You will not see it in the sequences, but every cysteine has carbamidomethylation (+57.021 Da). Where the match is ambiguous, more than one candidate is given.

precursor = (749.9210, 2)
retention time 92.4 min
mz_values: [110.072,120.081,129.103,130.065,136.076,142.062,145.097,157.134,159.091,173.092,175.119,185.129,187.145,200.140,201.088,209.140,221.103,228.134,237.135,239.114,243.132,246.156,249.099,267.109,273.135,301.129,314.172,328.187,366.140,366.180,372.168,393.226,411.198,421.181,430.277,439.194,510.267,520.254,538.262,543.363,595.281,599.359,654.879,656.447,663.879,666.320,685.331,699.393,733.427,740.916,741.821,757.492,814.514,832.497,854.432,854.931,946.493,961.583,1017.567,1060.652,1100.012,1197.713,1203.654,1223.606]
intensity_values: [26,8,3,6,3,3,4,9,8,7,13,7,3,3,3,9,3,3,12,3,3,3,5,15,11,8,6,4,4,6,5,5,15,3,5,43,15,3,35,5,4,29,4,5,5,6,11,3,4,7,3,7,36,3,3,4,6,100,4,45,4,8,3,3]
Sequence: TAEHVFGTLLALAR
Assignment confidence: very strong, 99%
Chemical formula: C68H111N19O19
Error: -1.9 ppm
Explained intensity: 80%
Backbone bonds with an ion: 12 of 13
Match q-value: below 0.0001
Ions assigned:
* 961.583 = y9
* 1060.652 = y10
* 439.194 = b4
* 814.514 = y8
* 538.262 = b5
* 599.359 = y11^2+
* 110.072 = immonium H
* 411.198 = a4
* 510.267 = a5
* 267.109 = internal EH
* 175.119 = y1
* 237.135 = internal HV
* 685.331 = b6
* 157.134 = internal LA-CO
* 209.140 = internal HV-CO
* 1197.713 = y11
* 120.081 = immonium F
* 173.092 = b2
* 757.492 = y7
* 185.129 = internal LA
* 740.916 = p-H2O^2+
* 366.180 = internal EHV
* 663.879 = y12^2+
* 430.277 = y4
* 656.447 = y6
* 249.099 = internal EH-H2O
* 543.363 = y5
* 145.097 = a2
* 654.879 = y12-H2O^2+
* 699.393 = y13^2+
* 246.156 = y2
* 520.254 = b5-H2O
* 239.114 = internal EH-CO
* 201.088 = internal AE
* 421.181 = b4-H2O

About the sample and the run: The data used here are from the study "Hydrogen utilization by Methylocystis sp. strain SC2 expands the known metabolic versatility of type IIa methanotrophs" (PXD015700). The sample originates from Methylocystis hydrogenophila. Sample details: strain: SC2; material: cells. Enzymatic digestion was performed using trypsin. Recorded on Q Exactive.